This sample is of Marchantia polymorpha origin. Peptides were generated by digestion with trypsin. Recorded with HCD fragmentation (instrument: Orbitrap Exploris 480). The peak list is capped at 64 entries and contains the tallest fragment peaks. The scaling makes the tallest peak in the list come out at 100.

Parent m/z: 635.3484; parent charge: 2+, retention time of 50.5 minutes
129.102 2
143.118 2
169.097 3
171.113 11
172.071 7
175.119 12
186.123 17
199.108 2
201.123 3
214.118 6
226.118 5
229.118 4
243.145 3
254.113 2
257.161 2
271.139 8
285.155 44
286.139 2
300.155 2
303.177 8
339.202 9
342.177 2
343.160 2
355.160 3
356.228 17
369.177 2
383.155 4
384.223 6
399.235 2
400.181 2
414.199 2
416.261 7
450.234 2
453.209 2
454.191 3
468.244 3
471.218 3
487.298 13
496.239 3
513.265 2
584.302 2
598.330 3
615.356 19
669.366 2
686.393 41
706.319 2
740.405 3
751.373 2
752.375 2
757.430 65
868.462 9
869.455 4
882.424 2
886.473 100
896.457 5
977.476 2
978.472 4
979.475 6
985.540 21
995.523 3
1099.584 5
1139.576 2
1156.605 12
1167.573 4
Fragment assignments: 886.473 (y8), 757.430 (y7), 285.155 (b3), 686.393 (y6), 985.540 (y9), 615.356 (y5), 186.123 (NV-28 internal), 356.228 (a4), 487.298 (y4), 175.119 (y1), 1156.605 (y11), 171.113 (b2), 868.462 (y8-18), 271.139 (GNV internal), 303.177 (y2), 172.071 (GN internal), 416.261 (y3), 384.223 (b4), 214.118 (NV internal), 1099.584 (y10), 869.455 (y8-17), 229.118 (VE internal), 598.330 (y5-17), 740.405 (y7-17), 496.239 (b5-17), 201.123 (VE-28 internal), 342.177 (AAQA internal), 400.181 (GNVE internal), 343.160 (NVE internal), 143.118 (a2), 584.302 (b6), 414.199 (NVEA internal), 399.235 (y3-17), 300.155 (VEA internal), 513.265 (b5), 669.366 (y6-17), 1139.576 (y11-17), 257.161 (a3)
Sequence: LGNVEAAQAIQR
ID confidence: very strong, 99%
Mods: none
Theoretical neutral mass: 1268.6837 Da
Mass error: -1.1 ppm
Intensity explained: 86%
Cleavages seen: 11 of 11
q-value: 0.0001
From protein: Uncharacterized protein (AXG93_312s1090, A0A176W6C9)
Protein positions: 591-602
Species: Marchantia polymorpha
Order not fixed by the main ion series: none